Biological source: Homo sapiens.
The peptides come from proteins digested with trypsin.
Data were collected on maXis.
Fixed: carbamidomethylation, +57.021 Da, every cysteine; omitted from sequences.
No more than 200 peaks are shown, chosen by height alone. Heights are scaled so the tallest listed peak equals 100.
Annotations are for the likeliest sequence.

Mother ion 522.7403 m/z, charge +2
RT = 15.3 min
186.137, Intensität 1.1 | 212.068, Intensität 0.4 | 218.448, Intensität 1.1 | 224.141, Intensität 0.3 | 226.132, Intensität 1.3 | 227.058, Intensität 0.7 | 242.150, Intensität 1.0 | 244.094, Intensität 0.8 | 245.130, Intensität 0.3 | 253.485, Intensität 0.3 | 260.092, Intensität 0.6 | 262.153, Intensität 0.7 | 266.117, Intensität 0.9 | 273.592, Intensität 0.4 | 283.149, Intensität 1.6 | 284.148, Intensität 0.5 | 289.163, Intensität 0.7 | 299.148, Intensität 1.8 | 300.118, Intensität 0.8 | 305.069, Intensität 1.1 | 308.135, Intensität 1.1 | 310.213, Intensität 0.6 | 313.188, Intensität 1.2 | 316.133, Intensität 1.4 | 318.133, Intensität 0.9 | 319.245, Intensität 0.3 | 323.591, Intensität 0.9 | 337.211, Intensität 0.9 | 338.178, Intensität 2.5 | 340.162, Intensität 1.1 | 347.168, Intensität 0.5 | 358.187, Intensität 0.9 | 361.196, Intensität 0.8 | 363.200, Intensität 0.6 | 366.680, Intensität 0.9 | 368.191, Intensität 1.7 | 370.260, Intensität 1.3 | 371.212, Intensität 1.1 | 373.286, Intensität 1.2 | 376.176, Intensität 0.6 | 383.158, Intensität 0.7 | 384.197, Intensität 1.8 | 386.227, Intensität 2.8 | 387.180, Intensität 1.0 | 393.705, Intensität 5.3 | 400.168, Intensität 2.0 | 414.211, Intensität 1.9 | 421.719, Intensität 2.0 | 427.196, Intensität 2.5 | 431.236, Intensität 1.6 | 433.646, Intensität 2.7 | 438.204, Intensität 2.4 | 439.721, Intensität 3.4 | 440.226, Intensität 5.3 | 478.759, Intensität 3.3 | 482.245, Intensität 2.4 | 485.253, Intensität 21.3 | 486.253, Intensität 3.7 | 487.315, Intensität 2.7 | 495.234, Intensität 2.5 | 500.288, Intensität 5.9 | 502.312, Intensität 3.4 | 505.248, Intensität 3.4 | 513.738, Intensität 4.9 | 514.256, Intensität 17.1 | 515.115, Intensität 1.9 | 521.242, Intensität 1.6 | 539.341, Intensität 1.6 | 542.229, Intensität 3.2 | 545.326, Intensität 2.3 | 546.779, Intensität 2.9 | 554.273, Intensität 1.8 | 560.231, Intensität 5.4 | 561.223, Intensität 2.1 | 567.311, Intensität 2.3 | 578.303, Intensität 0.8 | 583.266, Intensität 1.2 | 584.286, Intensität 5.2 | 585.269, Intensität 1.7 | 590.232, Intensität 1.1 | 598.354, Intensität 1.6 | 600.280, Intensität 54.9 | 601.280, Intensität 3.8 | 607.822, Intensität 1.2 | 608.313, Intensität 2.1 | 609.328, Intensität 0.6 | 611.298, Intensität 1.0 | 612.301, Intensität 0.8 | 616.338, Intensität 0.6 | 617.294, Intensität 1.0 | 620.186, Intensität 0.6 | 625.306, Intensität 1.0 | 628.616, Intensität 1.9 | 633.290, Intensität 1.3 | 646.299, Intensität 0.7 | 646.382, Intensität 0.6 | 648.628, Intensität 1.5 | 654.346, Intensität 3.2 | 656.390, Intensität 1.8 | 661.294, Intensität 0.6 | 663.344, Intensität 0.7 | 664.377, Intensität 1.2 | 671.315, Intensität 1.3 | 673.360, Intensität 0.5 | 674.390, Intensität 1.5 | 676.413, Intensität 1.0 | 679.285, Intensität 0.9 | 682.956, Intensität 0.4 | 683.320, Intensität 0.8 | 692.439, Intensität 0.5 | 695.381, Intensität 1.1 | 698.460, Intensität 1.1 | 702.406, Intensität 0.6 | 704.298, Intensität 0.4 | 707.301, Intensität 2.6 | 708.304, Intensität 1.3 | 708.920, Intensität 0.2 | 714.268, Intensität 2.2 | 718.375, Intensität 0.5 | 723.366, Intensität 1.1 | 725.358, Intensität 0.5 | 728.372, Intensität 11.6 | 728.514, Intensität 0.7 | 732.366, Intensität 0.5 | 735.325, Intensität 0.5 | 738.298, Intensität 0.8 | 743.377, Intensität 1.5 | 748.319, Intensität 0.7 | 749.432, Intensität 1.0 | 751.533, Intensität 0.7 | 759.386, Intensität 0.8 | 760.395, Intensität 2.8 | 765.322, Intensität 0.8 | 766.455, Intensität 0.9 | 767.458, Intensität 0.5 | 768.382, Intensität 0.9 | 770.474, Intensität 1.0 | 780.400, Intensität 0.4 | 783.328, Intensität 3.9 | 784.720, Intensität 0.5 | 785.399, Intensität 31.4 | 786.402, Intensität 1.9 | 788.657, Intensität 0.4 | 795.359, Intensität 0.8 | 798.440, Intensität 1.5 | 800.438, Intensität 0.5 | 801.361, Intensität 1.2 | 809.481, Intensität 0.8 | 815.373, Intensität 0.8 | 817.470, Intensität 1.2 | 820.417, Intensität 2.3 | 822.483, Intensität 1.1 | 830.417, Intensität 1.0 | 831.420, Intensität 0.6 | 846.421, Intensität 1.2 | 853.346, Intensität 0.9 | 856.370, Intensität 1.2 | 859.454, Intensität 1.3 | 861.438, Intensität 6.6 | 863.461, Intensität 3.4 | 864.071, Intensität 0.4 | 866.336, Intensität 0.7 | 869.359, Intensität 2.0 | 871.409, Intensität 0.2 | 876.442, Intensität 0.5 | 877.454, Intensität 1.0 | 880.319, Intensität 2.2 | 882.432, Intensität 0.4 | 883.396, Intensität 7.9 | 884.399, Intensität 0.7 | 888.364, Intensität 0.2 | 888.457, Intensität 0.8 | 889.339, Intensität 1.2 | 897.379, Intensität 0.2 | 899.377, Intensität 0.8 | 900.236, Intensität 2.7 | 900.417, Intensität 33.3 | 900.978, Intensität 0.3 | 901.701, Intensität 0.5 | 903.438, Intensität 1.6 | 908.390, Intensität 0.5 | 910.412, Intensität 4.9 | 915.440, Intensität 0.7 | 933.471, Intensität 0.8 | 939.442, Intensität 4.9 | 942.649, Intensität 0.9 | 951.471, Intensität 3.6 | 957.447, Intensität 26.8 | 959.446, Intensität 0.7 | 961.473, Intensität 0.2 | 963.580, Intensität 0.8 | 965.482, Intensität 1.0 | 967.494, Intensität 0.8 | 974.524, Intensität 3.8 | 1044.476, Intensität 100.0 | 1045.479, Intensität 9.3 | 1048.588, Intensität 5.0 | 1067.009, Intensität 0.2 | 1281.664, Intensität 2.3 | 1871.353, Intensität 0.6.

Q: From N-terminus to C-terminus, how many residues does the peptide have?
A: Residues: 9.

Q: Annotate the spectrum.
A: y2 (338.178), y3 (485.253), y4 (600.280), y5 (728.372), y6 (785.399), y7 (900.417), y8 (957.447), b3 (260.092), b6 (560.231), b7 (707.301), y6-NH3 (768.382), y6-H2O++ (384.197), y7-NH3 (883.396), y8-H2O (939.442), b5-H2O (427.196), b6-H2O (542.229), b8-NH3 (853.346), precursor-H2O++ (513.738), precursor (1044.476), y3 isotope (486.253), y4 isotope (601.280), b7 isotope (708.304), y6 isotope (786.402), y7-NH3 isotope (884.399), precursor isotope (1045.479)

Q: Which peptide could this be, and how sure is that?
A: SGDGKDFYR
Certainty: confident

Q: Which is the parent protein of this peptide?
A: Complement component C7 (C7, P10643), residues 170 to 178.